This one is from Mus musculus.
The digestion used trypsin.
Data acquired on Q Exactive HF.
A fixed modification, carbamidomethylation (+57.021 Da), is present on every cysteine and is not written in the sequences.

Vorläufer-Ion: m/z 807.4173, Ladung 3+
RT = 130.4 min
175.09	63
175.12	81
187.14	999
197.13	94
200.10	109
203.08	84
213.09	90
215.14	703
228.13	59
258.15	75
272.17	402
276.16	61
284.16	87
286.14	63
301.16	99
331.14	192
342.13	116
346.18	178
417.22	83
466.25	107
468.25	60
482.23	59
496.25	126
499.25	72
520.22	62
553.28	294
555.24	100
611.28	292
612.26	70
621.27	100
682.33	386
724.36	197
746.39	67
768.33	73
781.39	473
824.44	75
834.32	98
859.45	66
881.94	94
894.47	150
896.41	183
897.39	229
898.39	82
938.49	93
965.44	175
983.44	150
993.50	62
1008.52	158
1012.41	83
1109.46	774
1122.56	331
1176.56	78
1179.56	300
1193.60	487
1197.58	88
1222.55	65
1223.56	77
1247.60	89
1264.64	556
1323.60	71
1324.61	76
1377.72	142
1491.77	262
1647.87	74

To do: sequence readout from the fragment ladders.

Neutral precursor mass: 2419.230 Da, from m/z 807.4173 at charge 3+.

y ladder from the C-terminus, baseline water + proton = 19.018:
y1 175.12: +156.10 = R
y2 272.17: +97.05 = P
y4 466.25: +194.08 = perhaps G + H (order unknown)
y5 553.28: +87.03 = S
y6 682.33: +129.05 = E
y7 781.39: +99.06 = V
y8 894.47: +113.08 = L/I
y9 1008.52: +114.05 = N
y10 1122.56: +114.04 = N
y11 1193.60: +71.04 = A
y12 1264.64: +71.04 = A
y13 1377.72: +113.08 = L/I
y14 1491.77: +114.05 = N
From the last y ion to the intact peptide (MH+): 928.47 = an unresolved gap

b fragments, read from the N-terminus, starting with one proton (1.007):
b2 215.14: +214.13 = perhaps L/I + T (order unknown)
b3 346.18: +131.04 = M
b4 417.22: +71.04 = A

Joining the ladders at b 417.22 and y 1491.77: 512.25 = an unresolved gap

Combined: {214.13}MA{512.25}NLAANNLVES{194.08}PR. These steps give only the mass of each gap. Leu and Ile weigh the same, so both are written L.

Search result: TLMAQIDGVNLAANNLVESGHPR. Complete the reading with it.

The gap of 214.13 is TL, calculated 214.132.
The gap of 512.25 is QIDGV, calculated 512.259.
The gap of 194.08 is GH, calculated 194.080.
Its calculated mass is 2419.228 Da, and the precursor gives 2419.230.

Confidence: very high
Peak assignments: 175.09 (internal-MA-28) | 175.12 (y1) | 187.14 (a2) | 197.13 (b2-18) | 200.10 (internal-AQ) | 203.08 (internal-MA) | 215.14 (b2) | 228.13 (internal-NL) | 272.17 (y2) | 286.14 (internal-IDG) | 331.14 (internal-MAQ) | 346.18 (b3) | 417.22 (b4) | 466.25 (y4) | 496.25 (y9-17^2) | 553.28 (y5) | 682.33 (y6) | 746.39 (y14^2) | 781.39 (y7) | 824.44 (y16^2) | 881.94 (y17^2) | 894.47 (y8) | 938.49 (y18^2) | 1008.52 (y9) | 1122.56 (y10) | 1176.56 (y11-17) | 1193.60 (y11) | 1247.60 (y12-17) | 1264.64 (y12) | 1377.72 (y13) | 1491.77 (y14)
Probable second peptide in the scan: HSTGIDIGDSLTIPDEFTEDEK (3+, m/z 807.04): 276.16 (y2) | 520.22 (y4) | 611.28 (b6) | 621.27 (y5) | 724.36 (b7) | 896.41 (b9) | 983.44 (b10) | 1012.41 (y8) | 1109.46 (y9) | 1197.58 (b12) | 1222.55 (y10) | 1323.60 (y11)